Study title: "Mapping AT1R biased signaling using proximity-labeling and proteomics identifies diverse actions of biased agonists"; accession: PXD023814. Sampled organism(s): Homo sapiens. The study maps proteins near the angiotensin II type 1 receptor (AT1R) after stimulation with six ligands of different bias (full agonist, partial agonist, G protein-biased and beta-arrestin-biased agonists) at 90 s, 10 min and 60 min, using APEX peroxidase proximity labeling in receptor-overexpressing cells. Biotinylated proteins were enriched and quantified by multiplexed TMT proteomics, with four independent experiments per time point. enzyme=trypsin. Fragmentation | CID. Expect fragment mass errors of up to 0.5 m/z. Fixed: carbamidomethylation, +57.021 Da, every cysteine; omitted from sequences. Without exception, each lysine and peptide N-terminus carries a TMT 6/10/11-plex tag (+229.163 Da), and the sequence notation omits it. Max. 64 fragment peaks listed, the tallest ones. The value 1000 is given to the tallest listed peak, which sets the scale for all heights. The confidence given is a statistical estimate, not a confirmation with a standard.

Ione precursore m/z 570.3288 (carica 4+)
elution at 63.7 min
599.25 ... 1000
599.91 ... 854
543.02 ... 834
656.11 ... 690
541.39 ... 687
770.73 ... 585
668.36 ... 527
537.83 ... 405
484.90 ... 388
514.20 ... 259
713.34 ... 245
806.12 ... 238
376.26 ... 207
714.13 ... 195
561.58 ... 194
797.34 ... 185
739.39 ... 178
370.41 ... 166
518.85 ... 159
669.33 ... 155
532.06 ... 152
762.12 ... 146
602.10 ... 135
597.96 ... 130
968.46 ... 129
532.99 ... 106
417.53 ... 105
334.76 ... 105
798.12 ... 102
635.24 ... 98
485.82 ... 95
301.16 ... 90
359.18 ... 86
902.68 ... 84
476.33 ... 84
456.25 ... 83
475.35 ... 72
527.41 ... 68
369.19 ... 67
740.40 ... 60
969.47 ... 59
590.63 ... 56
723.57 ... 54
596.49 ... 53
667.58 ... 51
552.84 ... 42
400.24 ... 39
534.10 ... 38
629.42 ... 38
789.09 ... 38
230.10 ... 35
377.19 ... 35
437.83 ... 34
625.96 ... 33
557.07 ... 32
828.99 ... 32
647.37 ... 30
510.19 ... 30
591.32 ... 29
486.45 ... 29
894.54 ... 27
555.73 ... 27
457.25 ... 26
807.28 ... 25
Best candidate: EPLVANDILNHPNFVK, probability 99%
Explained intensity: 68%; Backbone bonds with an ion: 12 of 15; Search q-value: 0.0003; From protein: VWFA and cache domain-containing protein 1 (CACHD1, Q5VU97); Residues: 871-886; Taxon: Homo sapiens; Measured neutral mass: 2277.286 Da
Peak annotations: b1 (359.18); b5^2+ (370.41); y1 (376.26); y1 13C (377.19); y5^2+ (417.53); b2 (456.25); y2 (475.35); b7^2+ (484.90); y11^3+ (514.20); y12^3+ (537.83); b8^2+ or a3 (541.39); y7^2+ (543.02); b9^2+ (597.96); y8^2+ (599.25); y9^2+ (656.11); b4 (668.36); b4 13C (669.33); y10^2+ (713.34); b11^2+ (723.57); b5 (739.39); b5 13C (740.40); y11^2+ (770.73); y12^2+ (806.12); b13^2+ (828.99); b14^2+ (902.68); b7 (968.46); b7 13C (969.47)